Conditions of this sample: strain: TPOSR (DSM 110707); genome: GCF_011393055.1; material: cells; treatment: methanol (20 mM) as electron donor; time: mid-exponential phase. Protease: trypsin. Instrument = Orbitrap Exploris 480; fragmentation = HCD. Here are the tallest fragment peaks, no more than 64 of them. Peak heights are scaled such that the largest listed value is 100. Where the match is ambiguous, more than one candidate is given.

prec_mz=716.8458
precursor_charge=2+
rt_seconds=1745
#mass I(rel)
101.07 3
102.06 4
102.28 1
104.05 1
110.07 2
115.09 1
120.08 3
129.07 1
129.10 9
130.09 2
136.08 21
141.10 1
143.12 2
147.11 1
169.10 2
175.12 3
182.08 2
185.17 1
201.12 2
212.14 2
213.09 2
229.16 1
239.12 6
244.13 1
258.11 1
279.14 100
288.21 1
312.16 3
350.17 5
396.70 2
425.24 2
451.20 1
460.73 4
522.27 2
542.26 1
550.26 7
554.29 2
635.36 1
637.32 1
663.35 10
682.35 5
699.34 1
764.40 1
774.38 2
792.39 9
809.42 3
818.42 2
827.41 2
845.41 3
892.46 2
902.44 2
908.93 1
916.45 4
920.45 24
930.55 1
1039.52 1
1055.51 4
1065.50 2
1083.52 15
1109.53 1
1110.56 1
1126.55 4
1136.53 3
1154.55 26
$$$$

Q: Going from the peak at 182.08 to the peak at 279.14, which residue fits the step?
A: gap=97.06; residue=proline (P); residue mass=97.05

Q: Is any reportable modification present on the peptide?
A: No, none to report.

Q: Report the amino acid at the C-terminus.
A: Y, that is, tyrosine.

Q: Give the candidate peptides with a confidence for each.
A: THPDVLEQYAPY
Confidence: near certain, 99%

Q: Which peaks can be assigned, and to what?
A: 279.14 = y2, 1154.55 = b10, 920.45 = b8, 136.08 = Imm-Y, 1083.52 = b9, 663.35 = b6, 792.39 = b7, 550.26 = b5, 239.12 = b2, 350.17 = y3, 682.35 = internal-PDVLEQ, 1126.55 = a10, 460.73 = b8++, 102.06 = Imm-E, 101.07 = Imm-Q, 1136.53 = b10-H2O, 312.16 = internal-PDV, 554.29 = internal-PDVLE, 169.10 = internal-AP, 110.07 = Imm-H, 1065.50 = b9-H2O, 396.70 = b7++, 902.44 = b8-H2O, 522.27 = a5, 425.24 = internal-PDVL, 213.09 = internal-PD, 892.46 = a8, 182.08 = y1, 774.38 = b7-H2O, 141.10 = internal-AP-CO, 635.36 = a6, 764.40 = a7, 451.20 = b4, 258.11 = internal-EQ, 542.26 = b9++

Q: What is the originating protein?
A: Adenylyl-sulfate reductase subunit alpha (aprA, A0A6N7ITY8, Desulfofundulus thermobenzoicus), residues 281 to 292 (shared; other genes: 1).

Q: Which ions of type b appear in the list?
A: b2, b4, b5, b6, b7, b8, b9 and b10.

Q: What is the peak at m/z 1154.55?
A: m/z 1154.55 is b10: the first 10 residues (THPDVLEQYA), charge 1+.